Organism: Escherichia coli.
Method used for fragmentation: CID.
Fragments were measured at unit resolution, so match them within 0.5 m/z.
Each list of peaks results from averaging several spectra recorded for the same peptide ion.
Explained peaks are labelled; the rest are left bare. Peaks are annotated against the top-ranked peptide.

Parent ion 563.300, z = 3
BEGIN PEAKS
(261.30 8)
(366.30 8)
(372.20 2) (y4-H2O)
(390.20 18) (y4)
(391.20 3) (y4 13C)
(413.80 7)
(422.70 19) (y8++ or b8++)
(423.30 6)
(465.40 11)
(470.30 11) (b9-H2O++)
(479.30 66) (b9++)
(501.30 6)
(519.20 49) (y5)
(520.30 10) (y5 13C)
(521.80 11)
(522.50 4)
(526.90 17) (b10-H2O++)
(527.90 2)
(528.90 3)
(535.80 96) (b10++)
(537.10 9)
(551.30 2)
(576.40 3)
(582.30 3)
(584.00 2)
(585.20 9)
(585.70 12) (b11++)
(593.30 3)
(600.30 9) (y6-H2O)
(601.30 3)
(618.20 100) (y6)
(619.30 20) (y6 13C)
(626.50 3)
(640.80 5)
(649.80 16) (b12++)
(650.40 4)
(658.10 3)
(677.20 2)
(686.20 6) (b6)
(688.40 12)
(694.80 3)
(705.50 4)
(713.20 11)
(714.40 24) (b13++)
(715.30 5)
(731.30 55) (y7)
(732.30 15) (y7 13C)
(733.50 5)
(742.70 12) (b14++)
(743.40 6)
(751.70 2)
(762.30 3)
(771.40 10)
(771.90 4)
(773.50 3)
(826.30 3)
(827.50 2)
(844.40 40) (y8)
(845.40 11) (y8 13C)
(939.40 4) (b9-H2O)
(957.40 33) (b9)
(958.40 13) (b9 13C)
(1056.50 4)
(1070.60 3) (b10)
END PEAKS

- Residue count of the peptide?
  Its length is 16 residues.

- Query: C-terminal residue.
  K, lysine.

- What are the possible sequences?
  ERASEISALIVEEGGK [99%]